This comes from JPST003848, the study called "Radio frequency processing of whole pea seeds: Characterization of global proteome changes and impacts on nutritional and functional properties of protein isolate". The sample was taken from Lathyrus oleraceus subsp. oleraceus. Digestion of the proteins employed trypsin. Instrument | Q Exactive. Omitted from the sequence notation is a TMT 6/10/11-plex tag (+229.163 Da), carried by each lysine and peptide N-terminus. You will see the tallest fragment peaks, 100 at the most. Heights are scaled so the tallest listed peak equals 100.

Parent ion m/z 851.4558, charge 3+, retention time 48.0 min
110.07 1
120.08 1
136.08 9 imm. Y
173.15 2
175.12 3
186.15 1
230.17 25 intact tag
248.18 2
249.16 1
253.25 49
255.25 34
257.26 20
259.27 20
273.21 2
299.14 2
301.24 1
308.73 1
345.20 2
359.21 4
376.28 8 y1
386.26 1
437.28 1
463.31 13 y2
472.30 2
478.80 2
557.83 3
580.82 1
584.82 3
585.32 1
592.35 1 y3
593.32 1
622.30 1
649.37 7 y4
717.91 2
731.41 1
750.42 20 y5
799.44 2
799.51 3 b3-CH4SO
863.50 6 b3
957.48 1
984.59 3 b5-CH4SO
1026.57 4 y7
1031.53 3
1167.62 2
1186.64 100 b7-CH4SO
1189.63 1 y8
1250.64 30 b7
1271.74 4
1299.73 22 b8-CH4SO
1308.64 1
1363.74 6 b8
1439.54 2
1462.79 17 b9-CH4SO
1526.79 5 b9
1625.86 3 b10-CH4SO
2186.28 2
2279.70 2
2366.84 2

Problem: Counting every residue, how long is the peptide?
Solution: Residues: 16.

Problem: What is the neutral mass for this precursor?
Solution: M = (m/z − 1.00728) × 3 = 2551.346 Da.

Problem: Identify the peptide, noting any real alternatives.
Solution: M(+15.99)KEGQSDIYYITGESK
Match confidence: 99%